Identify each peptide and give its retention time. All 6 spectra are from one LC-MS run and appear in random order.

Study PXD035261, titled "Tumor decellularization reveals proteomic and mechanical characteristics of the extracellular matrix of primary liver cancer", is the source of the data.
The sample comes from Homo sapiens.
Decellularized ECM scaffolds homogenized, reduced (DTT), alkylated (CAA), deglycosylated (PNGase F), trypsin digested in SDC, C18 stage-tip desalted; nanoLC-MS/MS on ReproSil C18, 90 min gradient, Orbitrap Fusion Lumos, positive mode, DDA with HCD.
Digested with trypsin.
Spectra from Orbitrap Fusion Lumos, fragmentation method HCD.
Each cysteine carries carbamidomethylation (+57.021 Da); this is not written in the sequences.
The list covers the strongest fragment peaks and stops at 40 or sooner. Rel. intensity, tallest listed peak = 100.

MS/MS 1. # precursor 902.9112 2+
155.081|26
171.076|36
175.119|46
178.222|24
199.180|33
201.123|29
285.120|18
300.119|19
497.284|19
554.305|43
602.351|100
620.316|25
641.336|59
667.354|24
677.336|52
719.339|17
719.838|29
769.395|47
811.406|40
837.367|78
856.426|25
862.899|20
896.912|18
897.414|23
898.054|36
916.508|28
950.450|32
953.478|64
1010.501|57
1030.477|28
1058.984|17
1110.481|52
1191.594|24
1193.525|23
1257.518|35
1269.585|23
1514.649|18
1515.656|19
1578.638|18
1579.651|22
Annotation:
175.12 → y1
199.18 → a2
620.32 → y5
677.34 → y6
837.37 → y7
950.45 → y8
1110.48 → y9
1193.53 → y10-CH4SO
1257.52 → y10
1514.65 → y13-CH4SO
1515.66 → y13-CH4SO M+1
1578.64 → y13
1579.65 → y13 M+1
Proposed sequence: LIGTYM(ox)CICGPGYQR (confidence 99%)
Eluted at 61.3 min

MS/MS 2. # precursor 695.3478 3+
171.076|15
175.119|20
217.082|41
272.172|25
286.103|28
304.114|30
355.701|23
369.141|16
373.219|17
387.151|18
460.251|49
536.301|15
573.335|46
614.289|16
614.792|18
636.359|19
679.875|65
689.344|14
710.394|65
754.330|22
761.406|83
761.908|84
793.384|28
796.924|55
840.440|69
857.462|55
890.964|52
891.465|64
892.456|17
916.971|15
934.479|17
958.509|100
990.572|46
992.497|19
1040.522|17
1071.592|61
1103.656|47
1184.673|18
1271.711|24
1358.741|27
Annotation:
175.12 → y1
217.08 → b2
272.17 → y2
286.10 → b3-H2O
304.11 → b3
355.70 → y6(2+)
373.22 → y3
387.15 → b4-H2O
460.25 → y4
536.30 → y9(2+)
573.34 → y5
636.36 → y11(2+)
679.88 → y12(2+)
689.34 → precursor-H2O(3+)
710.39 → y6
761.41 → y13(2+)
761.91 → y13(2+) M+1
796.92 → y14(2+)
840.44 → y15(2+)
857.46 → y7
890.96 → y16(2+)
891.47 → y16(2+) M+1
934.48 → y17(2+)
958.51 → y8
1071.59 → y9
1184.67 → y10
1271.71 → y11
1358.74 → y12
Proposed sequence: TDSTSAYSSLLTFHLSTPR (confidence 99%)
Eluted at 93.3 min

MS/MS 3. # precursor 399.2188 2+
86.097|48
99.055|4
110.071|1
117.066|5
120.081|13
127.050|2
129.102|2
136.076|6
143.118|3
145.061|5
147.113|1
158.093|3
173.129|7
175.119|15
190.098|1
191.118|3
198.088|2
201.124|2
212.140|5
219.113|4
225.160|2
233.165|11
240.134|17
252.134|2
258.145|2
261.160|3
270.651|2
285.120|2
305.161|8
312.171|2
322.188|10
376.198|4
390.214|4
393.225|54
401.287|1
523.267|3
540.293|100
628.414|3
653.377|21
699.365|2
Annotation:
86.10 → imm. L/I
117.07 → a2
120.08 → imm. F
127.05 → b2-H2O
145.06 → b2
158.09 → y1-NH3
173.13 → int SL-CO
175.12 → y1
191.12 → int FA-CO
201.12 → int SL
219.11 → int FA
233.17 → int LF-CO
240.13 → b3-H2O
258.15 → b3
261.16 → int LF
270.65 → y4(2+)
305.16 → y2-NH3
322.19 → y2
376.20 → y3-NH3
390.21 → precursor-H2O(2+)
393.23 → y3
523.27 → y4-NH3
540.29 → y4
653.38 → y5
Proposed sequence: GSLFAFR (confidence 99%)
Eluted at 73.0 min

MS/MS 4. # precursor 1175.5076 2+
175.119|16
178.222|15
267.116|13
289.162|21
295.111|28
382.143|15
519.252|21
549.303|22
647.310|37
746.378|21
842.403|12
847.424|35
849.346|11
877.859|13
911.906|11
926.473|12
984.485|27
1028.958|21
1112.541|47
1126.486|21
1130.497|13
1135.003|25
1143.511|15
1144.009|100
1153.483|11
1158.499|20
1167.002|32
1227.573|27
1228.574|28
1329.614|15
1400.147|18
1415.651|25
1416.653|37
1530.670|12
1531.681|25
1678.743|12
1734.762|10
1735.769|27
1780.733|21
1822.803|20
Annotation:
175.12 → y1
267.12 → a2
289.16 → y2
295.11 → b2
382.14 → b3
519.25 → y4
647.31 → y5
746.38 → y6
847.42 → y7
984.49 → y8
1112.54 → y9
1143.51 → precursor-CH4SO(2+)
1167.00 → precursor-NH3(2+)
1227.57 → y10
1228.57 → y10 M+1
1415.65 → y12
1416.65 → y12 M+1
1530.67 → y13
1734.76 → y15
Proposed sequence: M(ox)FSFSGFDSTN(deam)QHTVQTENR (confidence 95%)
Eluted at 68.8 min

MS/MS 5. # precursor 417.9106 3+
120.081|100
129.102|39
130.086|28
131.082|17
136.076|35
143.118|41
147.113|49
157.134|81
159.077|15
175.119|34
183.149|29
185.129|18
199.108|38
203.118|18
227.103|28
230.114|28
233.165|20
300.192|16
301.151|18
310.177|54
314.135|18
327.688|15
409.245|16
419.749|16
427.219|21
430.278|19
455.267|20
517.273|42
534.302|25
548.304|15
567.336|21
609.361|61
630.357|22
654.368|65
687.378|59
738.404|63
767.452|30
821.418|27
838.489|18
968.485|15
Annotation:
157.13 → a2
175.12 → y1
185.13 → b2
230.11 → int SAA
301.15 → int SAAA
327.69 → y6(2+)
419.75 → y8(2+)
430.28 → y4
455.27 → y9(2+)
534.30 → y11(2+)
567.34 → y5
654.37 → y6
767.45 → y7
838.49 → y8
Proposed sequence: ALSAAAISHAIAR (confidence 99%)
Eluted at 57.5 min

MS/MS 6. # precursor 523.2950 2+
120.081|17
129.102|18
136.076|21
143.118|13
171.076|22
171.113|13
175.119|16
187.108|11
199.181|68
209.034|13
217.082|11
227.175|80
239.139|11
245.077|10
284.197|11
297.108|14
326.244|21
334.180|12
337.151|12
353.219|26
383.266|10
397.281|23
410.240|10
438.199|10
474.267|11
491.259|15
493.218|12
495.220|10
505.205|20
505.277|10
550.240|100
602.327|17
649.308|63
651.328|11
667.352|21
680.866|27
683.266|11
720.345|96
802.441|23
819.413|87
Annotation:
143.12 → int VA-CO
171.11 → int VA
175.12 → y1
199.18 → a2
227.18 → b2
284.20 → int LVA
326.24 → b3
383.27 → int LVAV
397.28 → b4
493.22 → y4
550.24 → y5
649.31 → y6
720.35 → y7
819.41 → y8
Proposed sequence: LLVAVGSACR (confidence 99%)
Eluted at 49.2 min